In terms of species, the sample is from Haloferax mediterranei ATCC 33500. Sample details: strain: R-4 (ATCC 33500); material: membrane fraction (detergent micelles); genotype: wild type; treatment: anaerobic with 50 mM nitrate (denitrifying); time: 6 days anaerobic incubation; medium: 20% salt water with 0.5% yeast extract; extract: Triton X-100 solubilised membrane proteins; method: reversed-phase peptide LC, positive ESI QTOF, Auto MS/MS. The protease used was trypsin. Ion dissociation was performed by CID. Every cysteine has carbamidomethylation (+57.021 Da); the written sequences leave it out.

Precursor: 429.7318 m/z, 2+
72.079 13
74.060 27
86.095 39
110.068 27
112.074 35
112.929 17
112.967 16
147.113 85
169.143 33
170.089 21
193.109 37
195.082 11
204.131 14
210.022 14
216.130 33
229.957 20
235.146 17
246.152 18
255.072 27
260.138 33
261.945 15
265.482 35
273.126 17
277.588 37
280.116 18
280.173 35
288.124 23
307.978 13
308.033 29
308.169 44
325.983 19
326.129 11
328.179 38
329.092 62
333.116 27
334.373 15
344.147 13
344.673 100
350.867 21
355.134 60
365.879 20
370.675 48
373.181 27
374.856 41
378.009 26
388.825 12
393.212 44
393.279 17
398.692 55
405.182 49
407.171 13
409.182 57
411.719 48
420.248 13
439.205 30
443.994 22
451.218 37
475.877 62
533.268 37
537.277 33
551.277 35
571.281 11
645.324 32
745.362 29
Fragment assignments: [(147.113, "y1 +K"), (420.248, "y4 +VSS"), (551.277, "y5 +M"), (344.673, "y6²⁺ +H"), (745.362, "y7 +G"), (373.181, "y7²⁺"), (308.169, "b3 +LGH"), (439.205, "b4 +M"), (216.130, "y2-H2O"), (533.268, "y5-H2O"), (280.173, "a3"), (72.079, "V immonium"), (86.095, "L/I immonium"), (110.068, "H immonium")]
Leading candidate: LGHMVSSK 0.95
Modifications: none
Calculated monoisotopic mass: 857.4429 Da
Error: +7.1 ppm
Explained intensity: 28%
Bond coverage: 5 of 7
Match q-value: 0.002
From protein: Proteasome subunit beta (psmB, I3R519)
Protein positions: 71-78
Specificity: one end was not made by the enzyme
Residues the ladder does not order: V5-S7